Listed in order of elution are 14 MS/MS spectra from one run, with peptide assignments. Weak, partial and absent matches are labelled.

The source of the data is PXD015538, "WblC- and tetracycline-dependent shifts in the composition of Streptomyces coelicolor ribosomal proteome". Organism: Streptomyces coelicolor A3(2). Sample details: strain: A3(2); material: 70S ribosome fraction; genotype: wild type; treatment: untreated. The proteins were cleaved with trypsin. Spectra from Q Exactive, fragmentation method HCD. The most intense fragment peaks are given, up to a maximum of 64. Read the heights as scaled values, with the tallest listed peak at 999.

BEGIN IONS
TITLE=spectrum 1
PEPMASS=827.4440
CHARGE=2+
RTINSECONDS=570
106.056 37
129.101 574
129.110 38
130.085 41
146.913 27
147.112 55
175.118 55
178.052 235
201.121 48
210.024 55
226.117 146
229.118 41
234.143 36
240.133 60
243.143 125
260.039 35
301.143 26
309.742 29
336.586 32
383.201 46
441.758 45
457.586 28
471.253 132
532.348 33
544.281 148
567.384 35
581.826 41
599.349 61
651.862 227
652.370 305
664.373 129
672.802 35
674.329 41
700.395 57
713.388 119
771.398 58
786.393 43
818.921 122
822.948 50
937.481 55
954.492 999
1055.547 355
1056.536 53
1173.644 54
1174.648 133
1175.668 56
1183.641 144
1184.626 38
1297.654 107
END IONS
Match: VEKNKTPALEGSPQR
Confidence: highly likely
Peaks accounted for: 175.118 -> y1, 544.281 -> y5, 954.492 -> y9, 1055.547 -> y10, 1183.641 -> y11, 713.388 -> y13^2, 229.118 -> b2, 471.253 -> b4, 599.349 -> b5, 700.395 -> b6, 383.201 -> y3-NH3, 937.481 -> y9-NH3, 201.121 -> a2, 818.921 -> precursor-NH3^2, 226.117 -> internal-PQ, 243.143 -> internal-KN

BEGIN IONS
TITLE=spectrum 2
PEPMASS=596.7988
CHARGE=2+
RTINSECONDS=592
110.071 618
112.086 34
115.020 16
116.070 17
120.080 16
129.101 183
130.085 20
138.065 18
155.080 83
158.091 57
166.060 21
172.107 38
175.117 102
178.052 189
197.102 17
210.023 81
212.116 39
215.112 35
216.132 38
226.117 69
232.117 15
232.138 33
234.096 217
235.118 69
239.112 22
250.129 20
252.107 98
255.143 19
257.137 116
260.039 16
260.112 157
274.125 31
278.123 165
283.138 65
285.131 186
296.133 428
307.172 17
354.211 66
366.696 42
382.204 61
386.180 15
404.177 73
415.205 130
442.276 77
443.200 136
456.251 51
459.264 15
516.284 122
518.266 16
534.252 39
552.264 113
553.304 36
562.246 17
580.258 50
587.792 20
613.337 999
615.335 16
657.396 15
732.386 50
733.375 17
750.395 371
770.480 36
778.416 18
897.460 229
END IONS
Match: GTHFHPGAGVGR
Confidence: almost certain
Peaks accounted for: 175.117 -> y1, 232.138 -> y2, 459.264 -> y5, 516.284 -> y6, 613.337 -> y7, 307.172 -> y7^2, 750.395 -> y8, 897.460 -> y9, 296.133 -> b3, 443.200 -> b4, 580.258 -> b5, 158.091 -> y1-NH3, 215.112 -> y2-NH3, 733.375 -> y8-NH3, 278.123 -> b3-H2O, 562.246 -> b5-H2O, 415.205 -> a4, 552.264 -> a5, 587.792 -> precursor-H2O^2, 155.080 -> internal-PG, 226.117 -> internal-PGA, 235.118 -> internal-HP, 239.112 -> internal-TH, 257.137 -> internal-HF-CO, 283.138 -> internal-PGAG, 285.131 -> internal-HF, 382.204 -> internal-PGAGV, 386.180 -> internal-THF, 110.071 -> H immonium, 112.086 -> R-NH3 immonium, 120.080 -> F immonium

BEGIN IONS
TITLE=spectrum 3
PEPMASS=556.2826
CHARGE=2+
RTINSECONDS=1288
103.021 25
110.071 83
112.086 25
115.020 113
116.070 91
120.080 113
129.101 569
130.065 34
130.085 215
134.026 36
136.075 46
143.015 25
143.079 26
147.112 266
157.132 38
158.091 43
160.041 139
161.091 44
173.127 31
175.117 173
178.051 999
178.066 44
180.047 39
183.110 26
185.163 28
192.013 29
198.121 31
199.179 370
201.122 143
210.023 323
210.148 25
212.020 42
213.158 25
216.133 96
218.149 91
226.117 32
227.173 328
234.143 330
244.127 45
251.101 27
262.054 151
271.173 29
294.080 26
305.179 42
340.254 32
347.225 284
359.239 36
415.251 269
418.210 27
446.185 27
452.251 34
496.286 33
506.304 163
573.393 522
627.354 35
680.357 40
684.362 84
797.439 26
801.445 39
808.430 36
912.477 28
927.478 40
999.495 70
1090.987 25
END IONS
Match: TSDKDIFSAK
Confidence: highly likely
Peaks accounted for: 147.112 -> y1, 218.149 -> y2, 305.179 -> y3, 452.251 -> y4, 680.357 -> y6, 129.101 -> y1-H2O, 130.085 -> y1-NH3, 201.122 -> y2-NH3, 161.091 -> a2, 120.080 -> F immonium

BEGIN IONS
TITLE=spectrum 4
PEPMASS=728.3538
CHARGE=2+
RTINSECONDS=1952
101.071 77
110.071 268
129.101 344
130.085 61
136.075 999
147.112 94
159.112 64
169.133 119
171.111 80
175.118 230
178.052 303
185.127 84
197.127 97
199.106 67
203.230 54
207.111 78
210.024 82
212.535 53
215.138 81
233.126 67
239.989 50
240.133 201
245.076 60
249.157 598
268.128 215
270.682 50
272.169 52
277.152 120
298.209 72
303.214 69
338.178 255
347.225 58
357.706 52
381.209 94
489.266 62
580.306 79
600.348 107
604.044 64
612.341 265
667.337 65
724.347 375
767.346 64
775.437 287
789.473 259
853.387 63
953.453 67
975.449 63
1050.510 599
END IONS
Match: LYEPTQGSIEYR
Confidence: almost certain
Peaks accounted for: 175.118 -> y1, 338.178 -> y2, 580.306 -> y4, 667.337 -> y5, 724.347 -> y6, 953.453 -> y8, 1050.510 -> y9, 277.152 -> b2, 249.157 -> a2, 101.071 -> Q immonium, 136.075 -> Y immonium

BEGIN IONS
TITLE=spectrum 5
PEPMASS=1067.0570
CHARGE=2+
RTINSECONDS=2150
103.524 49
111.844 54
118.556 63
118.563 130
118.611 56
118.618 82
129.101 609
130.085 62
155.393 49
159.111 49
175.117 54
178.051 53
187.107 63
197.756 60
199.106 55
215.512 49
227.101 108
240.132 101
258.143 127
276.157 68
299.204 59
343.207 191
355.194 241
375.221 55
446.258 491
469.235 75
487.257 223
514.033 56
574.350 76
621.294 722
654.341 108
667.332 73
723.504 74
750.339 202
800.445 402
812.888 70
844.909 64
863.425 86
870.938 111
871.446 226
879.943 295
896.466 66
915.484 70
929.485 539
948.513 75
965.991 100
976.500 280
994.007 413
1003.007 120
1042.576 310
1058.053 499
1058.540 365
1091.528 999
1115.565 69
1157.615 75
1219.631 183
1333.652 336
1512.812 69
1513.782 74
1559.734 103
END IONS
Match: SVRYDELLDKNPEKAVEK
Confidence: almost certain
Peaks accounted for: 276.157 -> y2, 375.221 -> y3, 446.258 -> y4, 574.350 -> y5, 800.445 -> y7, 1042.576 -> y9, 1157.615 -> y10, 1512.812 -> y13, 187.107 -> b2, 343.207 -> b3, 621.294 -> b5, 750.339 -> b6, 863.425 -> b7, 976.500 -> b8, 1091.528 -> b9, 1219.631 -> b10, 1333.652 -> b11, 667.332 -> b11^2, 1559.734 -> b13, 879.943 -> b15^2, 929.485 -> b16^2, 994.007 -> b17^2, 129.101 -> y1-H2O, 130.085 -> y1-NH3, 258.143 -> y2-H2O, 896.466 -> y8-H2O, 870.938 -> b15-H2O^2, 871.446 -> b15-NH3^2, 159.111 -> a2, 948.513 -> a8, 1058.053 -> precursor-H2O^2, 1058.540 -> precursor-NH3^2, 199.106 -> internal-PE-CO, 227.101 -> internal-PE, 299.204 -> internal-KAV, 355.194 -> internal-PEK, 469.235 -> internal-KNPE, 654.341 -> internal-PEKAVE

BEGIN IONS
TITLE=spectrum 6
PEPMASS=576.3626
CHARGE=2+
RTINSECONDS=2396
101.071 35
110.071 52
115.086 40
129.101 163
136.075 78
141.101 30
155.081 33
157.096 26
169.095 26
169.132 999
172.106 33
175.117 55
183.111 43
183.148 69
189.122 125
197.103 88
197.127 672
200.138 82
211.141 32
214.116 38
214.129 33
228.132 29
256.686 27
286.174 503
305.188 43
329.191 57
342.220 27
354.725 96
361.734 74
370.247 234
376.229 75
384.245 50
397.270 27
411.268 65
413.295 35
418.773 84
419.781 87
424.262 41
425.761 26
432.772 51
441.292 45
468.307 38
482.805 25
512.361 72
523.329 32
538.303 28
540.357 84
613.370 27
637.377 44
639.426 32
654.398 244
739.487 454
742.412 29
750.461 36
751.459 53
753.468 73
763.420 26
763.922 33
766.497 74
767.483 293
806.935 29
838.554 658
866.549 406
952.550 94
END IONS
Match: GRKVVNIVPVA
Confidence: almost certain
Peaks accounted for: 189.122 -> y2, 286.174 -> y3, 214.129 -> b2, 342.220 -> b3, 441.292 -> b4, 540.357 -> b5, 654.398 -> b6, 767.483 -> b7, 384.245 -> b7^2, 866.549 -> b8, 197.103 -> b2-NH3, 424.262 -> b4-NH3, 523.329 -> b5-NH3, 637.377 -> b6-NH3, 750.461 -> b7-NH3, 413.295 -> a4, 512.361 -> a5, 739.487 -> a7, 838.554 -> a8

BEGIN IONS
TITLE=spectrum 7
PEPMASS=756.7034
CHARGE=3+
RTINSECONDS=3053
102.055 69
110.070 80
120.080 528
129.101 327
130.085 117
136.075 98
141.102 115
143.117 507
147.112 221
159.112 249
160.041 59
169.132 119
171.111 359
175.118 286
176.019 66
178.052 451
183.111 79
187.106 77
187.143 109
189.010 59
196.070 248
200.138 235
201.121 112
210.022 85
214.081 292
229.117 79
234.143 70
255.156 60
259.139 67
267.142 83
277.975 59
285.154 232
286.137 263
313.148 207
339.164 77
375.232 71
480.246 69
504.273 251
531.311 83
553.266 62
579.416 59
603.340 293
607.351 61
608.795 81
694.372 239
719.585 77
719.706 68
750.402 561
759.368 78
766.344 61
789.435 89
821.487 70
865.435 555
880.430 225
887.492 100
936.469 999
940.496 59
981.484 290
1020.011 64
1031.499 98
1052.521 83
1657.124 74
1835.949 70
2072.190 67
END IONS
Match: VADLDKGQGFNAATGEYGDLVK
Confidence: highly likely
Peaks accounted for: 147.112 -> y1, 531.311 -> y5, 694.372 -> y6, 880.430 -> y8, 981.484 -> y9, 1052.521 -> y10, 171.111 -> b2, 286.137 -> b3, 1031.499 -> b10, 608.795 -> b12^2, 129.101 -> y1-H2O, 130.085 -> y1-NH3, 553.266 -> y11-H2O^2, 143.117 -> a2, 102.055 -> E immonium, 120.080 -> F immonium, 136.075 -> Y immonium

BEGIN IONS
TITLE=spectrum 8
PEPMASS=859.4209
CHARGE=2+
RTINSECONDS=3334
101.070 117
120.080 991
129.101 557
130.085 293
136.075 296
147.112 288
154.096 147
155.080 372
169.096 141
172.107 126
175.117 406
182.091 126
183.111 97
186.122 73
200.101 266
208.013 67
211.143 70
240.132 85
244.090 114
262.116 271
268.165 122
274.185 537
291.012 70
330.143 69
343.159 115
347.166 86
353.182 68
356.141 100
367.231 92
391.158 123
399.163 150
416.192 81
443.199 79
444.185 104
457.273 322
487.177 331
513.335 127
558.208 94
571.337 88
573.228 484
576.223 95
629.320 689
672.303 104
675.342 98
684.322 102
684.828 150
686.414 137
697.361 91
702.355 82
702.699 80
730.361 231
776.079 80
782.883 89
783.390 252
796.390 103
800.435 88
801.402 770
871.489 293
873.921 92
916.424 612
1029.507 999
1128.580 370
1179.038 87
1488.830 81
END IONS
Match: QAFNEVLDATPEEVR
Confidence: almost certain
Peaks accounted for: 175.117 -> y1, 274.185 -> y2, 629.320 -> y5, 730.361 -> y6, 801.402 -> y7, 916.424 -> y8, 1029.507 -> y9, 1128.580 -> y10, 200.101 -> b2, 347.166 -> b3, 783.390 -> y7-H2O, 182.091 -> b2-H2O, 330.143 -> b3-NH3, 443.199 -> b4-H2O, 444.185 -> b4-NH3, 573.228 -> b5-NH3, 101.070 -> a1, 172.107 -> a2, 244.090 -> internal-NE, 262.116 -> internal-FN, 343.159 -> internal-NEV, 356.141 -> internal-PEE, 391.158 -> internal-FNE, 120.080 -> F immonium

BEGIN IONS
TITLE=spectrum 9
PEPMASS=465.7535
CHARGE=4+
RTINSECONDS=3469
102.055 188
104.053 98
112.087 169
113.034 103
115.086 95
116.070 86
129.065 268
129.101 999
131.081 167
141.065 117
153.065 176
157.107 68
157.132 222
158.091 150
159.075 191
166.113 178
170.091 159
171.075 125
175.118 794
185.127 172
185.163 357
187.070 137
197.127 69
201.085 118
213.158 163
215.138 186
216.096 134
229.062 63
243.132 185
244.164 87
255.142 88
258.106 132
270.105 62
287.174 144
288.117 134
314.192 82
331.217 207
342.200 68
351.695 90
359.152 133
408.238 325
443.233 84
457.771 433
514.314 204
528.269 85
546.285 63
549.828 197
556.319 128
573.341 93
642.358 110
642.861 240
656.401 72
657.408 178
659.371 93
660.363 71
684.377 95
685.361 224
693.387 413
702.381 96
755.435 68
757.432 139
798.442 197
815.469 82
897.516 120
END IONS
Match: TNMKTGEALVIELERR
Confidence: almost certain
Peaks accounted for: 175.118 -> y1, 331.217 -> y2, 166.113 -> y2^2, 573.341 -> y4, 287.174 -> y4^2, 702.381 -> y5, 351.695 -> y5^2, 815.469 -> y6, 408.238 -> y6^2, 457.771 -> y7^2, 514.314 -> y8^2, 549.828 -> y9^2, 642.861 -> y11^2, 693.387 -> y12^2, 757.432 -> y13^2, 216.096 -> b2, 157.107 -> y1-H2O, 158.091 -> y1-NH3, 314.192 -> y2-NH3, 443.233 -> y3-NH3, 556.319 -> y4-NH3, 684.377 -> y5-H2O, 685.361 -> y5-NH3, 798.442 -> y6-NH3, 131.081 -> internal-TG-CO, 141.065 -> internal-TG-H2O, 157.132 -> internal-AL-CO, 159.075 -> internal-TG, 185.127 -> internal-AL, 185.163 -> internal-LV-CO, 187.070 -> internal-GE, 201.085 -> internal-EA, 213.158 -> internal-LV, 215.138 -> internal-IE-CO, 243.132 -> internal-IE, 258.106 -> internal-GEA, 270.105 -> internal-TGE-H2O, 288.117 -> internal-TGE, 342.200 -> internal-VIE, 359.152 -> internal-TGEA, 528.269 -> internal-ELER, 102.055 -> E immonium, 104.053 -> M immonium, 112.087 -> R-NH3 immonium

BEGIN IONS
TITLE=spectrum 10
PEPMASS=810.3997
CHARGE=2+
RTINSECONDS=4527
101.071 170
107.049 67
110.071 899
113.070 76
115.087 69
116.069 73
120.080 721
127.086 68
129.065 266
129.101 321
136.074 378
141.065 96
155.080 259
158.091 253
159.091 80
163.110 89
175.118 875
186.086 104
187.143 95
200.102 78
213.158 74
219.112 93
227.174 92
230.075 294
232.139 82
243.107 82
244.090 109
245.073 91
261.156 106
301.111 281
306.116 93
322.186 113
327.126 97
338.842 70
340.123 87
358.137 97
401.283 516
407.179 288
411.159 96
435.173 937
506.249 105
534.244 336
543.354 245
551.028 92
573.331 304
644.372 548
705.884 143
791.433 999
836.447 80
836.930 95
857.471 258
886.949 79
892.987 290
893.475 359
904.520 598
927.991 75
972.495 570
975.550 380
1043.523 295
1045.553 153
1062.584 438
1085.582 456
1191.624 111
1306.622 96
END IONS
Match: AGAGGDESALFAGDLLR
Confidence: almost certain
Peaks accounted for: 175.118 -> y1, 401.283 -> y3, 573.331 -> y5, 644.372 -> y6, 791.433 -> y7, 904.520 -> y8, 975.550 -> y9, 1062.584 -> y10, 1191.624 -> y11, 129.065 -> b2, 200.102 -> b3, 158.091 -> y1-NH3, 1045.553 -> y10-NH3, 411.159 -> b6-H2O, 101.071 -> a2, 186.086 -> internal-GAG, 219.112 -> internal-FA, 227.174 -> internal-LL, 230.075 -> internal-GGD, 243.107 -> internal-GAGG, 244.090 -> internal-AGD, 245.073 -> internal-DE, 261.156 -> internal-LF, 301.111 -> internal-AGGD, 120.080 -> F immonium

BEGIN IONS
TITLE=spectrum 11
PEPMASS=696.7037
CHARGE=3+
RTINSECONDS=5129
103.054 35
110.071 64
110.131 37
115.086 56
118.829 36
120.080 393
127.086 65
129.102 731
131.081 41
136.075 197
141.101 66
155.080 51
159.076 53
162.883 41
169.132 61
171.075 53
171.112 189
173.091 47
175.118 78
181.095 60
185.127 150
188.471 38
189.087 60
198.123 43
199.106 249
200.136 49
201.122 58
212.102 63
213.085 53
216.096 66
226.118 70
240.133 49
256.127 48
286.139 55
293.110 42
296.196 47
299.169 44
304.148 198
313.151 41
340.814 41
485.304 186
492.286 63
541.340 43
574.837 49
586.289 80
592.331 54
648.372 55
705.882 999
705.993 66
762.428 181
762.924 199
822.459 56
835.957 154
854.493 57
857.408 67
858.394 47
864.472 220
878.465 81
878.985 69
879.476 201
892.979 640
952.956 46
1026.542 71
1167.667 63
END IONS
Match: RAIVTLAEGDRIDIFGGPTS
Confidence: highly likely
Peaks accounted for: 304.148 -> y3, 541.340 -> b5, 854.493 -> b8, 1026.542 -> b10, 648.372 -> b12^2, 705.882 -> b13^2, 762.428 -> b14^2, 835.957 -> b15^2, 864.472 -> b16^2, 892.979 -> b17^2, 189.087 -> y2-H2O, 286.139 -> y3-H2O, 127.086 -> internal-GP-CO, 155.080 -> internal-GP, 171.112 -> internal-PT-CO, 181.095 -> internal-PT-H2O, 185.127 -> internal-AI, 199.106 -> internal-PT, 201.122 -> internal-VT, 212.102 -> internal-GGP, 256.127 -> internal-GPT, 120.080 -> F immonium, 762.924 -> b14^2 iso1

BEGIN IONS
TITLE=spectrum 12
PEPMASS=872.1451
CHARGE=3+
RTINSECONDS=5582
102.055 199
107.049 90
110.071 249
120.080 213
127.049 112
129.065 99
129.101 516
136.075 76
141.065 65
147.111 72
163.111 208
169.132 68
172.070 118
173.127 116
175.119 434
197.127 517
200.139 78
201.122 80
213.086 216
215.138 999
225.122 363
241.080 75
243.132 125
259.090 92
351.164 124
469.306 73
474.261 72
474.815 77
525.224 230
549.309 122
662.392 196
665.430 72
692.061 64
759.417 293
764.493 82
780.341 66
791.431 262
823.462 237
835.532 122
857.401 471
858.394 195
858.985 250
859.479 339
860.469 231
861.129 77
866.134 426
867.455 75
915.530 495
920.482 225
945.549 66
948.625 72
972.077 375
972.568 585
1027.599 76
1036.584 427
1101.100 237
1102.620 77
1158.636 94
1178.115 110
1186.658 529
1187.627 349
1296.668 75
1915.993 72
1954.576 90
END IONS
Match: ELGNEELLAKLREAKEELFNLR
Confidence: highly likely
Peaks accounted for: 175.119 -> y1, 549.309 -> y4, 662.392 -> y5, 791.431 -> y6, 920.482 -> y7, 759.417 -> y12^2, 823.462 -> y13^2, 858.985 -> y14^2, 915.530 -> y15^2, 972.077 -> y16^2, 1036.584 -> y17^2, 1101.100 -> y18^2, 1186.658 -> y20^2, 243.132 -> b2, 1027.599 -> y17-H2O^2, 1178.115 -> y20-NH3^2, 225.122 -> b2-H2O, 525.224 -> b5-H2O, 102.055 -> a1, 215.138 -> a2, 866.134 -> precursor-H2O^3, 172.070 -> internal-GN, 200.139 -> internal-AK, 241.080 -> internal-EE-H2O, 259.090 -> internal-EE, 120.080 -> F immonium

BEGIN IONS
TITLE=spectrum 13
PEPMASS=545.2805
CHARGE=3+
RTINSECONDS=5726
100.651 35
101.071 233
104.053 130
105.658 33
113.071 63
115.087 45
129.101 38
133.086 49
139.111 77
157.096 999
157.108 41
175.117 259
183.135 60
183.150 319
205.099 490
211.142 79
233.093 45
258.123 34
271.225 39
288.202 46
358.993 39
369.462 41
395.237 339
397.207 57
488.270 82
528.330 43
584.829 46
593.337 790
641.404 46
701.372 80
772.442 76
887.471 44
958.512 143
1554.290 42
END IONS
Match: TMTDPIADMLTRLR
Confidence: highly likely
Peaks accounted for: 175.117 -> y1, 288.202 -> y2, 395.237 -> y6^2, 488.270 -> y8^2, 593.337 -> y10^2, 701.372 -> y12^2, 233.093 -> b2, 157.108 -> y1-H2O, 528.330 -> y4-NH3, 641.404 -> y5-NH3, 772.442 -> y6-NH3, 887.471 -> y7-NH3, 958.512 -> y8-NH3, 584.829 -> y10-NH3^2, 205.099 -> a2, 183.150 -> internal-PI-CO, 211.142 -> internal-PI, 397.207 -> internal-DPIA, 104.053 -> M immonium

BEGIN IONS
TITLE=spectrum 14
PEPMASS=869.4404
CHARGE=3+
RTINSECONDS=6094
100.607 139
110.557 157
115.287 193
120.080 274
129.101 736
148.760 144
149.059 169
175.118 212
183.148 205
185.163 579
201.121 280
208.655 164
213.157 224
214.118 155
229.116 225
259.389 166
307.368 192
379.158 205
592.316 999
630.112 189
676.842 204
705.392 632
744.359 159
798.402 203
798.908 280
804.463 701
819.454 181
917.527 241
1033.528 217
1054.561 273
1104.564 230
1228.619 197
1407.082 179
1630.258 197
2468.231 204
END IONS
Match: GVGAVTESDIDLAMGSDAIVIGFNVR
Confidence: about even
Peaks accounted for: 175.118 -> y1, 592.316 -> y5, 705.392 -> y6, 804.463 -> y7, 798.402 -> y23^3, 214.118 -> b3, 1228.619 -> b13, 129.101 -> a2, 185.163 -> internal-IV-CO, 201.121 -> internal-VT, 213.157 -> internal-IV, 229.116 -> internal-DI, 120.080 -> F immonium